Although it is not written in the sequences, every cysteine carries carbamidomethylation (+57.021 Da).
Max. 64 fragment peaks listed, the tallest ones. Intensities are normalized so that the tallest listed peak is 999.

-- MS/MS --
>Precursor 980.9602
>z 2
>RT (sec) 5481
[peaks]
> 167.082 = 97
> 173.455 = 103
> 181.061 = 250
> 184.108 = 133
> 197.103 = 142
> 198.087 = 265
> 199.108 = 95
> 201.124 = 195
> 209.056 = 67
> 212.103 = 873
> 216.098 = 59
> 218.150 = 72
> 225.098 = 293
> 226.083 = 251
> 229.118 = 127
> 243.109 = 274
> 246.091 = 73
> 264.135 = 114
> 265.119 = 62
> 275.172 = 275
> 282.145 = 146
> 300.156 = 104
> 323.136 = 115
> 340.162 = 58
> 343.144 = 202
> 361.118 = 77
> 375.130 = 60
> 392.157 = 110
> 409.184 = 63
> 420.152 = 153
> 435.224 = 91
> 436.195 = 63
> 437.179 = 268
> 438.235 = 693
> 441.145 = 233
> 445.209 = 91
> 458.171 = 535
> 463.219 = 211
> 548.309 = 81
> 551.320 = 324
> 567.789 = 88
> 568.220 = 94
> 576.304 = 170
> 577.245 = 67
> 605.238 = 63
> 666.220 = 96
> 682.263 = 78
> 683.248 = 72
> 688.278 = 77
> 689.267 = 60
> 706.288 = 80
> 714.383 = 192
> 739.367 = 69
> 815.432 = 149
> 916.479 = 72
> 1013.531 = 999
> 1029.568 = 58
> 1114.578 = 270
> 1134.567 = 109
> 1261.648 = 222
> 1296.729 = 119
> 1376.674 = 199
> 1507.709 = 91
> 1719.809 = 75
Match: QNPNMDFTPTTYIYGAK
Assignment confidence: 99%
Mass error: +1.1 ppm; Cleavages seen: 14 of 16; Residues whose order the peaks leave open: Q1-N2, A16-K17
What each peak is:
y(2) +AK: 218.150
y(3) +G: 275.172
y(4) +Y: 438.235
y(5) +I: 551.320
y(6) +Y: 714.383
y(7) +T: 815.432
y(8) +T: 916.479
y(9) +P: 1013.531
y(10) +T: 1114.578
y(11) +F: 1261.648
y(12) +D: 1376.674
y(13) +M: 1507.709
b(2) +QN: 243.109
b(3) +P: 340.162
y(2)-17: 201.124
b(2)-18: 225.098
b(2)-17: 226.083
b(3)-17: 323.136
b(4)-18: 436.195
b(4)-17: 437.179
b(5)-17: 568.220
b(6)-18: 682.263
b(6)-17: 683.248
internal NP-28: 184.108
internal TP: 199.108
internal NP: 212.103
internal NM: 246.091
internal TY: 265.119
internal TPT-18: 282.145
internal TPT: 300.156
internal PNM: 343.144
internal NMD: 361.118
internal PNMD: 458.171
internal PTTY: 463.219
internal PTTYI: 576.304
internal PNMDF: 605.238
internal PNMDFT: 706.288
internal PTTYIY: 739.367

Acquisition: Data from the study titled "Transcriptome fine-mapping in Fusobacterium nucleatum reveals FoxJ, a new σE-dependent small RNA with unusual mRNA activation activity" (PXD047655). The sample was sourced from Fusobacterium nucleatum subsp. nucleatum ATCC 23726. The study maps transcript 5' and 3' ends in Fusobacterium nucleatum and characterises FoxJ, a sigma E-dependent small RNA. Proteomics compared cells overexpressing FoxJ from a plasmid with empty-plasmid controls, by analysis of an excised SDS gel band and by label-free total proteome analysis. Conditions of this sample: strain: ATCC 23726; material: cells; genome: NZ_CP028109.1. The enzyme used for digestion was trypsin. Fragmentation by HCD; spectra measured on Orbitrap Fusion.